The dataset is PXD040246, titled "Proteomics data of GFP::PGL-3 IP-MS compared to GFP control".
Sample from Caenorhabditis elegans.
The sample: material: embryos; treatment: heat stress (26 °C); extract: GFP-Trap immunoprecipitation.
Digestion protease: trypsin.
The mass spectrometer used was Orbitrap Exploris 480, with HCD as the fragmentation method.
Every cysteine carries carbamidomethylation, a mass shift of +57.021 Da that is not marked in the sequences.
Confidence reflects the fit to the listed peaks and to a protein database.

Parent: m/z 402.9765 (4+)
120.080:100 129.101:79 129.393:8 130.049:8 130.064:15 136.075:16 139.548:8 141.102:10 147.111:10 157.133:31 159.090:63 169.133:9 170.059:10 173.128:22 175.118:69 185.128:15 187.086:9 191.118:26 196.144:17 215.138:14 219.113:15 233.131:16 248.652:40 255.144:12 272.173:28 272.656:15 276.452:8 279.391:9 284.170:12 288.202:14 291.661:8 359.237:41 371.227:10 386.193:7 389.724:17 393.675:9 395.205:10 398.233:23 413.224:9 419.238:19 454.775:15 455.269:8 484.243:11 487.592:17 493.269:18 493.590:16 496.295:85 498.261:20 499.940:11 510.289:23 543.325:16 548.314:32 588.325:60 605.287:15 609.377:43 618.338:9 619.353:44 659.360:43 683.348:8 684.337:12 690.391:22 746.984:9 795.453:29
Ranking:
* IKNSEELWLHAIR: 99%
PTMs: none | Elemental formula: C73H117N21O20 | Precursor mass error: -0.9 ppm | Matched intensity: 32% | Bonds covered: 7 of 12 | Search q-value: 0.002 | Source protein: Pre-mRNA-processing factor 6 (prp-6, Q9GRZ2) | Location: 365-377 | Species: Caenorhabditis elegans | Precursor neutral mass: 1607.877 Da | Stretches of unproven order: I1-E6
Peak identities: 159.090 [imm(W)]; 175.118 [y1]; 248.652 [y4(2+)]; 288.202 [y2]; 359.237 [y3]; 389.724 [y6-17(2+)]; 398.233 [y6(2+)]; 454.775 [y7(2+)]; 496.295 [y4]; 510.289 [y8-18(2+)]; 609.377 [y5]; 795.453 [y6]